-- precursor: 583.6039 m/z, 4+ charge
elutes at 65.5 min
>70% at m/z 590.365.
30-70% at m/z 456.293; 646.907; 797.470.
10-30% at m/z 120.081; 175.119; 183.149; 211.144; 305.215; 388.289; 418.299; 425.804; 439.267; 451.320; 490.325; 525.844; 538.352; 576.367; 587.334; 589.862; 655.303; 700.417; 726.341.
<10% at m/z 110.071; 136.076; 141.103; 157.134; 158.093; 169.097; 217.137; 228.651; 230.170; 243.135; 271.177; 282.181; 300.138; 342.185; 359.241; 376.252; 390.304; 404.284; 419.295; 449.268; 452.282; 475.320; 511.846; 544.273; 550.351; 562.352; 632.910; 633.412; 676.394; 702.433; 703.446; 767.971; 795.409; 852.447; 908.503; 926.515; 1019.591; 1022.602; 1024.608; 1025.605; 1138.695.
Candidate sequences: {"(tmtpro)-LK(tmtpro)EAELLEPLMPAIR": "almost certain, 99%"}
Modified residues: a TMTpro tag on the N-terminus and a TMTpro tag on K2; Formula: C94[13C]14H185N21[15N]4O28S; Precursor mass error: -1.2 ppm; Intensity explained: 69%; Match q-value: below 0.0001; Protein match: Coatomer subunit beta (COPB1, P53618)
Peaks accounted for: [(141.103, "internal-PA-CO"), (158.093, "y(1)-NH3"), (169.097, "internal-PA"), (175.119, "y(1)"), (183.149, "internal-PL-CO"), (211.144, "internal-PL"), (228.651, "y(4)^2"), (243.135, "internal-EL"), (271.177, "y(2)-NH3"), (282.181, "internal-PAI"), (300.138, "internal-MPA"), (305.215, "whole tag"), (342.185, "internal-PLM"), (359.241, "y(3)"), (390.304, "a(1)"), (418.299, "b(1)"), (425.804, "b(2)^2"), (439.267, "y(4)-NH3"), (456.293, "y(4)"), (490.325, "b(3)^2"), (525.844, "b(4)^2"), (562.352, "internal-K(tmtpro)E"), (587.334, "y(5)"), (590.365, "b(5)^2"), (646.907, "b(6)^2"), (700.417, "y(6)"), (703.446, "b(7)^2"), (767.971, "b(8)^2"), (797.470, "y(7)"), (908.503, "y(8)-H2O"), (926.515, "y(8)"), (1022.602, "b(13)^2")]

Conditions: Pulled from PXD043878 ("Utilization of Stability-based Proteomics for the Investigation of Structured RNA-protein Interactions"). Sample species: Homo sapiens. The digesting enzyme was trypsin. Instrument: Orbitrap Exploris 480, HCD.